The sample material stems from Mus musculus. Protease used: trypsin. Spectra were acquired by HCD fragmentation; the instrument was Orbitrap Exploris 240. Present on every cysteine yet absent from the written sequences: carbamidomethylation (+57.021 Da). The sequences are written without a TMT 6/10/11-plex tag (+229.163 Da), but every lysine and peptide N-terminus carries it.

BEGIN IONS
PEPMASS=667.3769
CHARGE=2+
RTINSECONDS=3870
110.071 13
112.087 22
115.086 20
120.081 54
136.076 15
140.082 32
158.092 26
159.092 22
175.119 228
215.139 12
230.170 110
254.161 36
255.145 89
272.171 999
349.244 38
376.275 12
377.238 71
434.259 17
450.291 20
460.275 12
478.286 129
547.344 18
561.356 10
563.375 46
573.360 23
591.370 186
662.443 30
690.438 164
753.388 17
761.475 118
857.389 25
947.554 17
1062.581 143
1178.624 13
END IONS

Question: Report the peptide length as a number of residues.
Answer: The peptide is 9 residues long.

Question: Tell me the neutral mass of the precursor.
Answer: By the relation M = (m/z − 1.00728) × 2, M is 1332.739 Da.

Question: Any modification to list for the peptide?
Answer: No reportable modification.

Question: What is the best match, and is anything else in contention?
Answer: FTLVAWDPR, confident, 99%

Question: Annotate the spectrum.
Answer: imm. R-17 at 112.09 | imm. F at 120.08 | y1-17 at 158.09 | imm. W at 159.09 | y1 at 175.12 | internal-TL at 215.14 | tag ion at 230.17 | y2-18 at 254.16 | y2-17 at 255.15 | y2 at 272.17 | a1 at 349.24 | b1 at 377.24 | a2 at 450.29 | b2-18 at 460.28 | b2 at 478.29 | a3 at 563.38 | b3-18 at 573.36 | b3 at 591.37 | a4 at 662.44 | b4 at 690.44 | b5 at 761.48 | b6 at 947.55 | b7 at 1062.58